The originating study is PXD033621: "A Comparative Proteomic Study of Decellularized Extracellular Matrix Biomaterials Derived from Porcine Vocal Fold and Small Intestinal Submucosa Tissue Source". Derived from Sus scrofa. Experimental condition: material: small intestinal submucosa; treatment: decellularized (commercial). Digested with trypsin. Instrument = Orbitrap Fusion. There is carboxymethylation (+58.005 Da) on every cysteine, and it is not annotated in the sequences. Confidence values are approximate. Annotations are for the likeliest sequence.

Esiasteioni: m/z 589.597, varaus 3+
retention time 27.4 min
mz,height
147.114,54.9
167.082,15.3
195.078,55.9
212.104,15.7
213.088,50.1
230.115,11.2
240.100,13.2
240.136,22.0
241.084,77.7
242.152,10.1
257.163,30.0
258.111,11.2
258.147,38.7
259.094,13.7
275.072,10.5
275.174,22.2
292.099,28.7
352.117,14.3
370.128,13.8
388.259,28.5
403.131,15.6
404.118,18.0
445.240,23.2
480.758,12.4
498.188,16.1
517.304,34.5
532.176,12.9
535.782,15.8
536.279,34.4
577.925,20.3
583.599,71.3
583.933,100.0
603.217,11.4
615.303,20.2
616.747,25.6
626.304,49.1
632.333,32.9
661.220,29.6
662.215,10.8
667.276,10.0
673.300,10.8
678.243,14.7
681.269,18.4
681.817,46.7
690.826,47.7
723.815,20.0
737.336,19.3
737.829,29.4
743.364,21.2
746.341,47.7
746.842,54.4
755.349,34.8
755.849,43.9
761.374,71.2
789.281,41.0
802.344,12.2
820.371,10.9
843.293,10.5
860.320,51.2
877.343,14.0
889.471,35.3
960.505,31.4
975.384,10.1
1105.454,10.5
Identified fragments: [(147.114, "y1 +K"), (275.174, "y2 +Q"), (388.259, "y3 +L"), (517.304, "y4 +E"), (632.333, "y5 +D"), (761.374, "y6 +E"), (889.471, "y7 +K"), (445.240, "y7++"), (960.505, "y8 +A"), (480.758, "y8++"), (626.304, "y10++ +M(+31.99)Q"), (690.826, "y11++ +E"), (755.349, "y12++ +E"), (258.111, "b2 +QE"), (257.163, "y2-H2O"), (258.147, "y2-NH3"), (615.303, "y5-NH3"), (743.364, "y6-H2O"), (535.782, "y9-H2O++"), (536.279, "y9-NH3++"), (681.817, "y11-H2O++"), (746.341, "y12-H2O++"), (746.842, "y12-NH3++"), (240.100, "b2-H2O"), (241.084, "b2-NH3"), (370.128, "b3-NH3"), (498.188, "b4-H2O"), (661.220, "b5-H2O"), (789.281, "b6-H2O"), (860.320, "b7-H2O"), (616.747, "b10-H2O++"), (681.269, "b11-H2O++"), (230.115, "a2"), (583.599, "prec-H2O+++"), (242.152, "int(LQ)"), (259.094, "int(EE)"), (292.099, "int(M(+31.99)Q)"), (583.933, "prec-H2O+++ M+1"), (755.849, "y12++ M+1")]
Proposed peptides:
1. QEEEM(+31.99)QAKEDELQK - 90%
Modifications: dioxidation on M5 | Explained intensity: 75% | Cleavages seen: 11 of 13 | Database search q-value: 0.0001 | Measured neutral mass: 1765.769 Da